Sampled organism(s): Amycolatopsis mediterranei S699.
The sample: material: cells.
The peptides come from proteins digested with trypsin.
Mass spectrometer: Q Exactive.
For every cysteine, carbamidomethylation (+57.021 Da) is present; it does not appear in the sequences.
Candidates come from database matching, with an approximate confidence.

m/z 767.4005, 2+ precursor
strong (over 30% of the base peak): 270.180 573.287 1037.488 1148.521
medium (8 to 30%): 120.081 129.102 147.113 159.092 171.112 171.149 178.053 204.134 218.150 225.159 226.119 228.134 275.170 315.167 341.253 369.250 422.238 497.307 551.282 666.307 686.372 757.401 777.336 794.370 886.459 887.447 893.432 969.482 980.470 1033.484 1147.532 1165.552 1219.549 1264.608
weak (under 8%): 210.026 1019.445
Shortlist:
  LGVVQGSVQDEFAGK 99%
Elemental formula: C67H108N18O23
Precursor mass error: +1.9 ppm
Share of listed intensity explained: 68%
Source protein: ABC transporter substrate-binding protein (RAM_46500, A0A9R0P7Q8)
Location: 140-154
Neutral mass: 1532.786 Da
Ion assignments:
b3	270.18
y10	1037.49
y11-NH3	1148.52
y11	1165.55
VQ internal	228.13
a4	341.25
y2	204.13
y7	794.37
y9	980.47
b4	369.25
b2	171.11
y6	666.31
y3	275.17
y4	422.24
y12	1264.61
y1-H2O	129.10
y8	893.43
y1	147.11
y5	551.28
y11-H2O	1147.53
SVQ internal	315.17
y7-NH3	777.34
imm(F)	120.08
b5	497.31